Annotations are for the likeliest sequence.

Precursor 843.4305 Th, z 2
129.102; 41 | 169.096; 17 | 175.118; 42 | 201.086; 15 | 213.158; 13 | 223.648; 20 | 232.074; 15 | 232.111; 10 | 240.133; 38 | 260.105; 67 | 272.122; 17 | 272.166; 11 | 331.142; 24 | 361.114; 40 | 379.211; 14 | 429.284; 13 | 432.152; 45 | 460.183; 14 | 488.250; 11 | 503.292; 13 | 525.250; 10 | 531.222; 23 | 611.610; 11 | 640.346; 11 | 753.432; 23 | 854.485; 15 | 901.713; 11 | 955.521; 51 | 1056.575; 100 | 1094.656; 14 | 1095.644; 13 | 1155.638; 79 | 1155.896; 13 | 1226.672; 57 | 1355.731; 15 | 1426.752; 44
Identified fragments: {"y1+": 175.118, "int. AE": 201.086, "int. C[Carbamidomethyl]A": 232.074, "a2+": 232.111, "b2+": 260.105, "int. AEA": 272.122, "b3+": 331.142, "int. C[Carbamidomethyl]AE": 361.114, "int. C[Carbamidomethyl]AEA": 432.152, "b4+": 460.183, "y4+": 503.292, "b5+": 531.222, "y5+": 640.346, "y6+": 753.432, "y7+": 854.485, "y8+": 955.521, "y9+": 1056.575, "y10+": 1155.638, "y11+": 1226.672, "y12+": 1355.731, "y13+": 1426.752}
Ranked matches:
* VC[Carbamidomethyl]AEAVTTTLHQVTR [99%]
Mods: carbamidomethylation on C2; Error: -6.1 ppm; Intensity explained: 74%; Bond coverage: 11 of 14; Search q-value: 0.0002; Source protein: Anaphase-promoting complex subunit 2 (Anapc2, Q8BZQ7); Precursor neutral mass: 1684.846 Da; Residues whose order the peaks leave open: V1-C2, Q12-T14

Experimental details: Sample origin: Mus musculus. Sample details: material: male germ cells; fraction: fraction 4. The sample was digested using trypsin. The spectra come from Q Exactive HF, and fragmentation was by HCD.